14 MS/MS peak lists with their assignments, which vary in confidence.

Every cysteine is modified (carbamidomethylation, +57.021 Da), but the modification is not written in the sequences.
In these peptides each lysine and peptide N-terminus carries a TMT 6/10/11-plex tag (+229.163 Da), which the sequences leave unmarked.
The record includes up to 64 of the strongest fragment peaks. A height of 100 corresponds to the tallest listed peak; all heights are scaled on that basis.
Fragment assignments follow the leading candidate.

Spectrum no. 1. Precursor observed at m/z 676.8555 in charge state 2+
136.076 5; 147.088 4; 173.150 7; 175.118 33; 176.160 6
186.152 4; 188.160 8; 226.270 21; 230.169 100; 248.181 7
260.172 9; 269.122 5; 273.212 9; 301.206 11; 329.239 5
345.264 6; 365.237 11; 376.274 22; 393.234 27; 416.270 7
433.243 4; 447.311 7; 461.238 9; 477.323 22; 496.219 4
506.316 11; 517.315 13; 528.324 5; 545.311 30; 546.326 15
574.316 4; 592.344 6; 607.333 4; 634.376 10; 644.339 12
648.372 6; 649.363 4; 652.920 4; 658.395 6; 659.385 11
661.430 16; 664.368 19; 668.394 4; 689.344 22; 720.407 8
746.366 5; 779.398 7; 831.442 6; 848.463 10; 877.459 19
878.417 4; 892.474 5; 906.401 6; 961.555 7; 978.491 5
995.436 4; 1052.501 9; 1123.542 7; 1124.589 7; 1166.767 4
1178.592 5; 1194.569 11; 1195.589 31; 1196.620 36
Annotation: 376.274 (y1); 447.311 (y2); 607.333 (y3); 664.368 (y4); 779.398 (y5); 892.474 (y6); 1052.501 (y7); 301.206 (b1); 461.238 (b2); 574.316 (b3); 689.344 (b4); 746.366 (b5); 906.401 (b6); 273.212 (a1); 433.243 (a2); 546.326 (a3); 230.169 (tag ion)
Peptide candidates:
1. ACLN(deam)GCAK: 99%
Molecular formula: C50[13C]8H99N13[15N]2O17S2 | Precursor error: -2.2 ppm | Share of listed intensity explained: 34% | Taxon: Homo sapiens

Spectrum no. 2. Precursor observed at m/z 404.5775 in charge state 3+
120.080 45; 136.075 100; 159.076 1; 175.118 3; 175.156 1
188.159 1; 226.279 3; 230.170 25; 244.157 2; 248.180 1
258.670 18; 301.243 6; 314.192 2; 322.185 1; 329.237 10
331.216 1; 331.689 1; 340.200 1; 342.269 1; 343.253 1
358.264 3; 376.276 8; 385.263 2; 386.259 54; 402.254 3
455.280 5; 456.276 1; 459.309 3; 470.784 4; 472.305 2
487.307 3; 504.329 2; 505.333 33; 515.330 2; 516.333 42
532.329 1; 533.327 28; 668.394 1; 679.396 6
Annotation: 376.276 (y1); 459.309 (y2); 516.333 (y3); 258.670 (y3++); 679.396 (y4); 340.200 (y4++); 329.237 (b1); 386.259 (b2); 533.327 (b3); 331.689 (y4-NH3++); 301.243 (a1); 358.264 (a2); 505.333 (a3); 120.080 (imm F); 136.075 (imm Y); 230.170 (tag ion)
Peptide candidates:
1. VGFYGT(-h2o)K: 90%
Molecular formula: C53[13C]8H92N10[15N]2O13 | Precursor error: -0.8 ppm | Share of listed intensity explained: 89% | Taxon: Homo sapiens

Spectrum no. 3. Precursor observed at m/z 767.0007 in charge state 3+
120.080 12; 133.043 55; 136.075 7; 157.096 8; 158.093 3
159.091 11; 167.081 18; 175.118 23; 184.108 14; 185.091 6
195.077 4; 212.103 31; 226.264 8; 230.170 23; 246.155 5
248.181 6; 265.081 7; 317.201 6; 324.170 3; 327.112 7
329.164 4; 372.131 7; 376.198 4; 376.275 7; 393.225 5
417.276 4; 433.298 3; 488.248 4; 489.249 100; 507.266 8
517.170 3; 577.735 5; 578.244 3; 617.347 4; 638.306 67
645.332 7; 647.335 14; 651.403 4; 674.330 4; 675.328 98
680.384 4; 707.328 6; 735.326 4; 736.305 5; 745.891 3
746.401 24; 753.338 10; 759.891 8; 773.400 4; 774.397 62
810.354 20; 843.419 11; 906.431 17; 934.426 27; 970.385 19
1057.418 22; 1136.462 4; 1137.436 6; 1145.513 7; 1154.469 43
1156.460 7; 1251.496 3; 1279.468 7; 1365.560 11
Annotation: 175.118 (y1); 246.155 (y2); 393.225 (y3); 507.266 (y4); 638.306 (y5); 753.338 (y6); 810.354 (y7); 970.385 (y8); 1057.418 (y9); 1154.469 (y10); 577.735 (y10++); 1365.560 (y12); 317.201 (b1); 489.249 (b3); 675.328 (b4); 774.397 (b5); 934.426 (b6); 1145.513 (b8); 158.093 (y1-NH3); 376.198 (y3-NH3); 736.305 (y6-NH3); 1136.462 (y10-H2O); 1137.436 (y10-NH3); 1251.496 (y11-NH3); 647.335 (a4); 746.401 (a5); 906.431 (a6); 157.096 (internal PS-CO); 167.081 (internal PS-H2O); 184.108 (internal PN-CO); 185.091 (internal PS); 212.103 (internal PN); 372.131 (internal CPN); 517.170 (internal PSCGN(deam)); 120.080 (imm F); 133.043 (imm C(cam)); 159.091 (imm W); 230.170 (tag ion)
Peptide candidates:
1. SGDWVCPNPSCGN(deam)MNFAR: 99%
Molecular formula: C93[13C]4H144N27[15N]O31S3 | Precursor error: -0.7 ppm | Share of listed intensity explained: 85% | Taxon: Homo sapiens

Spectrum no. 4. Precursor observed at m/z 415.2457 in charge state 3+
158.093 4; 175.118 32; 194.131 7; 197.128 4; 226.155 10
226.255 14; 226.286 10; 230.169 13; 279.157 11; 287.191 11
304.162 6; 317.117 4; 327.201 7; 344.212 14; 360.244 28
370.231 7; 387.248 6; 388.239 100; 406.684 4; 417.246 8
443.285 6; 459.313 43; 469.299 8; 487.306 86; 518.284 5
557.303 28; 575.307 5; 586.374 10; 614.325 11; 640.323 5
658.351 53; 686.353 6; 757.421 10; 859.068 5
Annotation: no ion series assigned
Peptide candidates: not identified

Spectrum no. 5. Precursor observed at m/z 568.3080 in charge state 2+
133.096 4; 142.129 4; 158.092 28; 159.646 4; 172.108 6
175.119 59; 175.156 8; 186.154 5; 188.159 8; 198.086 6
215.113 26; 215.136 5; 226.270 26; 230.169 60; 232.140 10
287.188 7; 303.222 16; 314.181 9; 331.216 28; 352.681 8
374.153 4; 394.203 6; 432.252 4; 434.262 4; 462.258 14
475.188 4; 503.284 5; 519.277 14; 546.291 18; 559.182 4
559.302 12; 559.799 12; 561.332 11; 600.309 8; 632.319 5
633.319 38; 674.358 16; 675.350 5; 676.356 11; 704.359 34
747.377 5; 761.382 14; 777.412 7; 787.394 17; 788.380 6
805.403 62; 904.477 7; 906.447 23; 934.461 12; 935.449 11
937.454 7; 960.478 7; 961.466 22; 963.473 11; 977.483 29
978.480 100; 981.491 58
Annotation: 175.119 (y1); 232.140 (y2); 432.252 (y4); 503.284 (y5); 674.358 (y7); 331.216 (b1); 462.258 (b2); 519.277 (b3); 633.319 (b4); 704.359 (b5); 805.403 (b6); 904.477 (b7); 158.092 (y1-NH3); 215.113 (y2-NH3); 314.181 (y3-NH3); 600.309 (y6-NH3); 394.203 (y8-H2O++); 787.394 (b6-H2O); 788.380 (b6-NH3); 303.222 (a1); 434.262 (a2); 777.412 (a6); 559.302 (precursor-H2O++); 559.799 (precursor-NH3++); 230.169 (tag ion)
Peptide candidates:
1. TMGNATVGR: 99%
Molecular formula: C43[13C]4H83N14[15N]O15S | Precursor error: -0.3 ppm | Share of listed intensity explained: 53% | Taxon: Homo sapiens

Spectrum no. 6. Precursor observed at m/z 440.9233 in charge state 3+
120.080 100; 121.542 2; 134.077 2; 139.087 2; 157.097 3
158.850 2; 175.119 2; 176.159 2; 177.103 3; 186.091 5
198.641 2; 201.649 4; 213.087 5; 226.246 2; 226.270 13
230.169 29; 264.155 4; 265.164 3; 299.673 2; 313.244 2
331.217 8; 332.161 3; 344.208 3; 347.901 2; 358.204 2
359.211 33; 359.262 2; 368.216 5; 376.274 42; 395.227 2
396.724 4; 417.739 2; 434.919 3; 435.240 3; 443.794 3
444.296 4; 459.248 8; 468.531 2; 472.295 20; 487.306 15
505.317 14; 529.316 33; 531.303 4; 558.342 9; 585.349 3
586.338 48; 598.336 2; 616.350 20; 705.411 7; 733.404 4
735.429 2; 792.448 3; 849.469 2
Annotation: 376.274 (y1); 505.317 (y2); 735.429 (y4); 368.216 (y4++); 792.448 (y5); 396.724 (y5++); 849.469 (y6); 359.211 (b1); 472.295 (b2); 529.316 (b3); 586.338 (b4); 733.404 (b5); 487.306 (y2-H2O); 331.217 (a1); 444.296 (a2); 558.342 (a4); 705.411 (a5); 434.919 (precursor-H2O+++); 213.087 (internal T(-h2o)E); 120.080 (imm F); 230.169 (tag ion)
Peptide candidates:
1. ELGGFT(-h2o)EK: 90%
Molecular formula: C55[13C]8H99N11[15N]2O17 | Precursor error: -0.8 ppm | Share of listed intensity explained: 78% | Taxon: Homo sapiens

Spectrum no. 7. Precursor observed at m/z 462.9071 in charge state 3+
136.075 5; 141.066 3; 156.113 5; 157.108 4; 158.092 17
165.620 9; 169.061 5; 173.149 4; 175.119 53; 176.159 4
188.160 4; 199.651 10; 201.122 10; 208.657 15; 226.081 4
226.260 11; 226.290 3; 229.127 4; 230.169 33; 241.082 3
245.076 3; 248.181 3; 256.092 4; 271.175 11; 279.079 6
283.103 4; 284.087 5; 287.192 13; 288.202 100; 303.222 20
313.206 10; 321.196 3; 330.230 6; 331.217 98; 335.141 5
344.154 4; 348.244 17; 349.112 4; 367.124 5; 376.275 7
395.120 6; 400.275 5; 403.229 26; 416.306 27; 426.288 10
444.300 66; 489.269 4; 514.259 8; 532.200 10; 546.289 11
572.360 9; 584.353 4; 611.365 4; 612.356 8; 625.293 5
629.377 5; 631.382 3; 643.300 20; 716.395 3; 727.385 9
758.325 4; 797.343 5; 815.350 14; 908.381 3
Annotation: 175.119 (y1); 288.202 (y2); 403.229 (y3); 514.259 (y4); 643.300 (y5); 758.325 (y6); 815.350 (y7); 331.217 (b1); 444.300 (b2); 572.360 (b3); 629.377 (b4); 157.108 (y1-H2O); 158.092 (y1-NH3); 271.175 (y2-NH3); 625.293 (y5-H2O); 797.343 (y7-H2O); 426.288 (b2-H2O); 611.365 (b4-H2O); 612.356 (b4-NH3); 727.385 (b5-NH3); 303.222 (a1); 416.306 (a2); 241.082 (internal EE(-h2o)); 245.076 (internal DE); 230.169 (tag ion)
Peptide candidates:
1. TIQGDEE(-h2o)DLR: 60%
2. TIQGDE(-h2o)EDLR: 30%
Taxon: Homo sapiens

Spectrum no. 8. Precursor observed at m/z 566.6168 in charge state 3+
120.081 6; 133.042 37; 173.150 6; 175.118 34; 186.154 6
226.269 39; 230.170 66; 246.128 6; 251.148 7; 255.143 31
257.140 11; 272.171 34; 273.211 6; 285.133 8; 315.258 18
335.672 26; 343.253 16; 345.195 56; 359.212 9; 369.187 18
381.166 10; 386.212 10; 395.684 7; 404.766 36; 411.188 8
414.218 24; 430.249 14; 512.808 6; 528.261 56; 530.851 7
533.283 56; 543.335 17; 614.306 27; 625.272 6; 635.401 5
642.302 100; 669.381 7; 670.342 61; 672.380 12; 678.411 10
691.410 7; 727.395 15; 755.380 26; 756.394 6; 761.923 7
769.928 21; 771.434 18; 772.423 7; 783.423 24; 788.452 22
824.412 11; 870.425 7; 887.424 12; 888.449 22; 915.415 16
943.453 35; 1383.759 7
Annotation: 175.118 (y1); 272.171 (y2); 386.212 (y3); 533.283 (y4); 670.342 (y5); 335.672 (y5++); 783.423 (y6); 943.453 (y7); 345.195 (b1); 414.218 (b2); 528.261 (b3); 642.302 (b4); 755.380 (b5); 915.415 (b6); 255.143 (y2-NH3); 369.187 (y3-NH3); 625.272 (b4-NH3); 614.306 (a4); 727.395 (a5); 887.424 (a6); 251.148 (internal LH); 257.140 (internal HF-CO); 285.133 (internal HF); 120.081 (imm F); 133.042 (imm C(cam)); 230.170 (tag ion)
Peptide candidates:
1. DS(-h2o)NNLCLHFNPR: 90%
Molecular formula: C70[13C]4H113N22[15N]O21S | Precursor error: -1.2 ppm | Share of listed intensity explained: 68% | Taxon: Homo sapiens

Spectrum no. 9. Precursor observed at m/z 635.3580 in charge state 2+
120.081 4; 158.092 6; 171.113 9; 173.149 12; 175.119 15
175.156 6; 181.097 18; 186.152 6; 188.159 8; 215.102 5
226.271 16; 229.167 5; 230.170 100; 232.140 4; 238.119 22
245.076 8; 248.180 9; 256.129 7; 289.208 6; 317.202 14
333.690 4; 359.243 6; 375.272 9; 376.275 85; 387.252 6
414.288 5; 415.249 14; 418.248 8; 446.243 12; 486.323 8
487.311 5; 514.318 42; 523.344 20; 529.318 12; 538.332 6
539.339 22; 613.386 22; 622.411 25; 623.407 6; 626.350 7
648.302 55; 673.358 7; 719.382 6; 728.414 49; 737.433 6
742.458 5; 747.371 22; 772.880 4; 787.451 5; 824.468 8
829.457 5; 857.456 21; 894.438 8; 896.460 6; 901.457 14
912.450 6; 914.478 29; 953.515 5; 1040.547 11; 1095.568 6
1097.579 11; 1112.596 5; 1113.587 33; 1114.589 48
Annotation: 376.275 (y1); 523.344 (y2); 622.411 (y3); 737.433 (y4); 953.515 (y6); 317.202 (b1); 418.248 (b2); 648.302 (b4); 747.371 (b5); 894.438 (b6); 289.208 (a1); 626.350 (precursor-H2O++); 120.081 (imm F); 230.170 (tag ion)
Peptide candidates:
1. STN(deam)DVFK: 98%
Molecular formula: C51[13C]8H94N10[15N]2O18 | Precursor error: -0.3 ppm | Share of listed intensity explained: 37% | Taxon: Homo sapiens

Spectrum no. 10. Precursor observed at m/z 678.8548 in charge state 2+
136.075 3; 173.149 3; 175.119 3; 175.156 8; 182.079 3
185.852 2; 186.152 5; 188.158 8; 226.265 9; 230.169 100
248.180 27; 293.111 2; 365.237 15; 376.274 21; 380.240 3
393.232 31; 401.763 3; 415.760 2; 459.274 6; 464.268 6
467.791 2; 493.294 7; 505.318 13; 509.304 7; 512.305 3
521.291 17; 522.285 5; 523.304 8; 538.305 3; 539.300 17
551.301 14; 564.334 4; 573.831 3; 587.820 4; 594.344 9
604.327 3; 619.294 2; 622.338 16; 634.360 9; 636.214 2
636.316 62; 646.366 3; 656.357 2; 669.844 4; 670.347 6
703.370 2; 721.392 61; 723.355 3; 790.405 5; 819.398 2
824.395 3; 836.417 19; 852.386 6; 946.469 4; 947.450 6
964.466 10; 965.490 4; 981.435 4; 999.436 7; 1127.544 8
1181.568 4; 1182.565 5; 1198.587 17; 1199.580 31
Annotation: 376.274 (y1); 505.318 (y2); 634.360 (y3); 721.392 (y4); 836.417 (y5); 964.466 (y6); 393.232 (b1); 521.291 (b2); 636.316 (b3); 723.355 (b4); 852.386 (b5); 981.435 (b6); 819.398 (y5-NH3); 946.469 (y6-H2O); 947.450 (y6-NH3); 619.294 (b3-NH3); 365.237 (a1); 493.294 (a2); 824.395 (a5); 669.844 (precursor-H2O++); 670.347 (precursor-NH3++); 136.075 (imm Y); 230.169 (tag ion)
Peptide candidates:
1. YQN(deam)SEEK: 99%
Molecular formula: C53[13C]8H95N11[15N]2O21 | Precursor error: -1.8 ppm | Share of listed intensity explained: 59% | Taxon: Homo sapiens

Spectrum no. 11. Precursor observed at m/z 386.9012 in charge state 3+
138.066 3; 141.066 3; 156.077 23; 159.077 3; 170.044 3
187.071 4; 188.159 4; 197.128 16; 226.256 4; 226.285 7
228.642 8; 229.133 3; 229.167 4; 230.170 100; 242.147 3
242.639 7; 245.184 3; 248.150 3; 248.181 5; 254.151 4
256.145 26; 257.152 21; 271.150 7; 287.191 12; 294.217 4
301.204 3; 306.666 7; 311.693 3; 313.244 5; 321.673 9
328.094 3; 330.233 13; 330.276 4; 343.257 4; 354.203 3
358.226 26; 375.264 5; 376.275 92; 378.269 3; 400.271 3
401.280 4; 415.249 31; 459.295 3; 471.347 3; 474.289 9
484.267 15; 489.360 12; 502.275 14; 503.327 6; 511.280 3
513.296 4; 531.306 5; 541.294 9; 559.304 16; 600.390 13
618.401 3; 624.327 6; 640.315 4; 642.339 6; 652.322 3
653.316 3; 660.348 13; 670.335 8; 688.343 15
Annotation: 376.275 (y1); 489.360 (y2); 245.184 (y2++); 618.401 (y3); 287.191 (b1); 358.226 (b2); 415.249 (b3); 484.267 (b4); 541.294 (b5); 670.335 (b6); 471.347 (y2-H2O); 600.390 (y3-H2O); 652.322 (b6-H2O); 330.233 (a2); 513.296 (a5); 642.339 (a6); 230.170 (tag ion)
Peptide candidates:
1. GAGS(-h2o)GELK: 80%
2. GAGSGE(-h2o)LK: 5%

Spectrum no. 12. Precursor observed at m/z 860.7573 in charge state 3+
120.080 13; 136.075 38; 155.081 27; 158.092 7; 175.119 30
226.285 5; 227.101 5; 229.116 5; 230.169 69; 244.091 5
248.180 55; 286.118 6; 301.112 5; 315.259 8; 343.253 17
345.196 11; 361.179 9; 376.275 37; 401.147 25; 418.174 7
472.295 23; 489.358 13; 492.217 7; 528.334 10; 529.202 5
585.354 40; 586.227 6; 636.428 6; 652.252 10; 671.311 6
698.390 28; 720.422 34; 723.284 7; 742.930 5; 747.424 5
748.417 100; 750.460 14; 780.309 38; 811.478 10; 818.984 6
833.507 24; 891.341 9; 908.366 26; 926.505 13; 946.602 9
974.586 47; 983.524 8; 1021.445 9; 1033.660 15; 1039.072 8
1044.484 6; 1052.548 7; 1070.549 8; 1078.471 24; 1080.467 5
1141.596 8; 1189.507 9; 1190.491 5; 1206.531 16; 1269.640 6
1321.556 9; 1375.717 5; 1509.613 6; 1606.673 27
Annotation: 175.119 (y1); 361.179 (y3); 492.217 (y4); 652.252 (y5); 723.284 (y6); 780.309 (y7); 908.366 (y8); 1021.445 (y9); 1078.471 (y10); 1206.531 (y11); 1321.556 (y12); 1509.613 (y14); 1606.673 (y15); 343.253 (b1); 528.334 (b3); 585.354 (b4); 748.417 (b5); 974.586 (b7); 158.092 (y1-NH3); 891.341 (y8-NH3); 1189.507 (y11-NH3); 315.259 (a1); 720.422 (a5); 155.081 (internal PG); 244.091 (internal DQ); 286.118 (internal PGM); 301.112 (internal DQG); 401.147 (internal PGMD); 529.202 (internal PGMDQ); 586.227 (internal PGMDQG); 136.075 (imm Y); 230.169 (tag ion)
Peptide candidates:
1. IGQGYIIPGMDQGLQGACMGER: 99%
Molecular formula: C106[13C]4H179N30[15N]O34S3 | Precursor error: +0.1 ppm | Share of listed intensity explained: 64% | Taxon: Homo sapiens

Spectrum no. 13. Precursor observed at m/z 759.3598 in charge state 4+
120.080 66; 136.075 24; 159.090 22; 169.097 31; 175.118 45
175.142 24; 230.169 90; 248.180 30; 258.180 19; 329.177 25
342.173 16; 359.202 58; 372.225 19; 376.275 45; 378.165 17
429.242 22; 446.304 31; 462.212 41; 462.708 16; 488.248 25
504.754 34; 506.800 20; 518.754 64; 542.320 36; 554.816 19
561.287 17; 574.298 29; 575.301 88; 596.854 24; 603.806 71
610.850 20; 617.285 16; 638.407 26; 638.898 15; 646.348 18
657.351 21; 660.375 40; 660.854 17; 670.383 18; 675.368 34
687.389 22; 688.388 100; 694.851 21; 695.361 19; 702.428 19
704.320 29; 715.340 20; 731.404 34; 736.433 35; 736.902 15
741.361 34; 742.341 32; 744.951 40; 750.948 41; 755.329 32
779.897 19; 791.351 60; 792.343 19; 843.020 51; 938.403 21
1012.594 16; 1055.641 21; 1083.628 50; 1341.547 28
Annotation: 175.118 (y1); 359.202 (y3); 488.248 (y4); 617.285 (y5); 704.320 (y6); 791.351 (y7); 1341.547 (y12); 755.329 (b4); 378.165 (b4++); 462.212 (b6++); 518.754 (b7++); 575.301 (b8++); 603.806 (b9++); 342.173 (y3-NH3); 542.320 (b3-H3PO4); 657.351 (b4-H3PO4); 329.177 (b4-H3PO4++); 554.816 (b9-H3PO4++); 694.851 (b11-H2O++); 695.361 (b11-NH3++); 120.080 (imm F); 230.169 (tag ion)
Peptide candidates:
1. RS(ph)SDPALIGLSTSVSDSNFSSEEPSR: 65%
2. RSS(ph)DPALIGLSTSVSDSNFSSEEPSR: 30%
Taxon: Homo sapiens

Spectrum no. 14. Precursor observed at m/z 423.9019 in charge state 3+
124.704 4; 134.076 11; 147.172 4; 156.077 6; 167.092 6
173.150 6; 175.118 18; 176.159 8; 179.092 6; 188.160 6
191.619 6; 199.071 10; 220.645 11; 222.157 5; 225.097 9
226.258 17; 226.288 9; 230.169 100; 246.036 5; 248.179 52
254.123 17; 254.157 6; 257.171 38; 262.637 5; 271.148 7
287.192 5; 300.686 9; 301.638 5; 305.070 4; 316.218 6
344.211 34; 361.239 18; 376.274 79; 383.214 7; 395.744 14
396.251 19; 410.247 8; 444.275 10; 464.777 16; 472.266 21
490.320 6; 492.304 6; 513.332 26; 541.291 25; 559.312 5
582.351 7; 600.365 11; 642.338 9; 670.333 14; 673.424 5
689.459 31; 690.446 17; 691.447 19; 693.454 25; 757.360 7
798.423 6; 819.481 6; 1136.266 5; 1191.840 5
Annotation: 376.274 (y1); 513.332 (y2); 257.171 (y2++); 600.365 (y3); 300.686 (y3++); 798.423 (y5); 344.211 (b1); 472.266 (b2); 541.291 (b3); 670.333 (b4); 757.360 (b5); 582.351 (y3-H2O); 316.218 (a1); 444.275 (a2); 642.338 (a4); 230.169 (tag ion)
Peptide candidates:
1. NQS(-h2o)ESHK: 85%
2. NQSE(-h2o)SHK: 5%
Molecular formula: C48[13C]8H90N14[15N]2O17 | Precursor error: -3.2 ppm | Share of listed intensity explained: 47% | Taxon: Homo sapiens

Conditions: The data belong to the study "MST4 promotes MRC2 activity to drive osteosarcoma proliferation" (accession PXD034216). The sample was prepared from Homo sapiens. Sample conditions: strain: SaOS-2; material: osteosarcoma cells; tmt mix: MST4 overexpression and empty vector control, three replicates each. The peptides come from proteins digested with trypsin. The instrument was Orbitrap Fusion, and the fragmentation method was HCD.